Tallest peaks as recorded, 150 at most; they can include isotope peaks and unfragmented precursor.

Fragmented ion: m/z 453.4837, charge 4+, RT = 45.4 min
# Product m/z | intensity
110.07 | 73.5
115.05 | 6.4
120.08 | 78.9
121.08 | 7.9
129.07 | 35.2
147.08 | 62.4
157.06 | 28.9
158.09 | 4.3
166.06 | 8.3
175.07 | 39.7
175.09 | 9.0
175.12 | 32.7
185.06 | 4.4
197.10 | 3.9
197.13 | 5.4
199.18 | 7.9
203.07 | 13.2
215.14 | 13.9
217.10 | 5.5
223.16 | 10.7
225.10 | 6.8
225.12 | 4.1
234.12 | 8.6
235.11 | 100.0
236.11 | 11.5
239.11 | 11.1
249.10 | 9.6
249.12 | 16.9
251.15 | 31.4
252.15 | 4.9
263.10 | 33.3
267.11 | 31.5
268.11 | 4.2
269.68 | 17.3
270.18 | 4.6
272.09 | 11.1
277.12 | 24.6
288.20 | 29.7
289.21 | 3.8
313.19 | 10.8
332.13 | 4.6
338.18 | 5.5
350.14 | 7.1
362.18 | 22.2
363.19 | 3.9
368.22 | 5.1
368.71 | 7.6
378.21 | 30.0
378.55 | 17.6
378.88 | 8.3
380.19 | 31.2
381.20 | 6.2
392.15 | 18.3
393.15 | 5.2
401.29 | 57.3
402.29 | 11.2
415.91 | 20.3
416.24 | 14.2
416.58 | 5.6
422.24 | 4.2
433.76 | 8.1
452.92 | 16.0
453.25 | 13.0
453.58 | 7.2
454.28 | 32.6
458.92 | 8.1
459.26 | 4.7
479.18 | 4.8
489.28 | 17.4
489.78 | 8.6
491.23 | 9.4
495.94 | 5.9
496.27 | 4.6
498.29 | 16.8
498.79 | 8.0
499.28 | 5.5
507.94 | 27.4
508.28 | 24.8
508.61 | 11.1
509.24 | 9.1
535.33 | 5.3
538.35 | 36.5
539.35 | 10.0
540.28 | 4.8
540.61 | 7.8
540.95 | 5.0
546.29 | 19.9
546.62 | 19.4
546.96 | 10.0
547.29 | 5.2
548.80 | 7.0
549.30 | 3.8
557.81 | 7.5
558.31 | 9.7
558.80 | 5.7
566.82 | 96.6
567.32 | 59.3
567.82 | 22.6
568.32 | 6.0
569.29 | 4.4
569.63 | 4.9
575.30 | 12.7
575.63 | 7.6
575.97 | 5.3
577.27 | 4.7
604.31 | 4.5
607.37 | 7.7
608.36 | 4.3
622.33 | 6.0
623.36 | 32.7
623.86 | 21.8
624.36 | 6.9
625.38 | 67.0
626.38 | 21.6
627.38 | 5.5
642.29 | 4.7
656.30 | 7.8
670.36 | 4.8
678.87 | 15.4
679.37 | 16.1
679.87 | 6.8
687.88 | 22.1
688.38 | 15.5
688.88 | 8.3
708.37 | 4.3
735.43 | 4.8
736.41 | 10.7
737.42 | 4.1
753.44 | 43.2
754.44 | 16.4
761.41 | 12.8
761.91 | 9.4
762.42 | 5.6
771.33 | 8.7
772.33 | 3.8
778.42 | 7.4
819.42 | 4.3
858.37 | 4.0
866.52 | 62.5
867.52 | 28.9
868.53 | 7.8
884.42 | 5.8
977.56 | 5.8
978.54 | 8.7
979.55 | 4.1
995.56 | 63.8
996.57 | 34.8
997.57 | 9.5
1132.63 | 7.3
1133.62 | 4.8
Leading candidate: SSDFQ(deam)LHELQSHLLR - 0.99
Precursor mass error: +2.6 ppm | Intensity explained: 86% | Source protein: Polyunsaturated fatty acid lipoxygenase ALOX15 (ALOX15, P16050) | Position in protein: 349-363 | Organism: Homo sapiens | Order taken from the database: none
Peaks accounted for: immonium H 110.07, immonium F 120.08, immonium F M+1 121.08, a2 147.08, b2-H2O 157.06, y1-NH3 158.09, b2 175.07, y1 175.12, SD-H2O internal 185.06, SH-CO internal 197.10, SD internal 203.07, LH-CO internal 223.16, SH internal 225.10, DF-CO internal 235.11, DF-CO internal M+1 236.11, HE-CO internal 239.11, HE-H2O internal 249.10, FQ(deam)-CO internal 249.12, LH internal 251.15, LH internal M+1 252.15, DF internal 263.10, HE internal 267.11, HE internal M+1 268.11, y4^2 269.68, y4^2 M+1 270.18, b3-H2O 272.09, FQ(deam) internal 277.12, y2 288.20, y2 M+1 289.21, y5^2 313.19, SDF-H2O internal 332.13, SHL internal 338.18, SDF internal 350.14, y6-H2O^2 368.22, y6-NH3^2 368.71, y9^3 378.21, y9^3 M+1 378.55, y9^3 M+2 378.88, Q(deam)LH internal 380.19, Q(deam)LH internal M+1 381.20, DFQ(deam) internal 392.15, DFQ(deam) internal M+1 393.15, y3 401.29, y3 M+1 402.29, y10^3 415.91, y10^3 M+1 416.24, y10^3 M+2 416.58, y7^2 433.76, y11^3 458.92, y11^3 M+1 459.26, SDFQ(deam) internal 479.18, y8-H2O^2 489.28, y8-H2O^2 M+1 489.78, y8^2 498.29, y8^2 M+1 498.79, y12^3 507.94, y12^3 M+1 508.28, y12^3 M+2 508.61, Q(deam)LHE internal 509.24, y4 538.35, y4 M+1 539.35, y13^3 546.29, y13^3 M+1 546.62, y13^3 M+2 546.96, y13^3 M+3 547.29, y9-H2O^2 557.81, y9-NH3^2 558.31, y9-NH3^2 M+1 558.80, y9^2 566.82, y9^2 M+1 567.32, y9^2 M+2 567.82, y9^2 M+3 568.32, y14^3 575.30, y14^3 M+1 575.63, y14^3 M+2 575.97, y5-H2O 607.37, y10^2 623.36, y10^2 M+1 623.86, y10^2 M+2 624.36, y5 625.38, y5 M+1 626.38, y5 M+2 627.38, y11-H2O^2 678.87, y11-H2O^2 M+1 679.37, y11-H2O^2 M+2 679.87, y11^2 687.88, y11^2 M+1 688.38, y11^2 M+2 688.88, y6-H2O 735.43, y6-NH3 736.41, y6-NH3 M+1 737.42, y6 753.44, y6 M+1 754.44, y12^2 761.41, y12^2 M+1 761.91, y12^2 M+2 762.42, y7 866.52, y7 M+1 867.52, y7 M+2 868.53, y8-H2O 977.56, y8-NH3 978.54, y8-NH3 M+1 979.55, y8 995.56, y8 M+1 996.57, y8 M+2 997.57, y9 1132.63, y9 M+1 1133.62

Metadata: Species sampled: Homo sapiens. Protein cleavage by trypsin. Peptide fragmentation: HCD.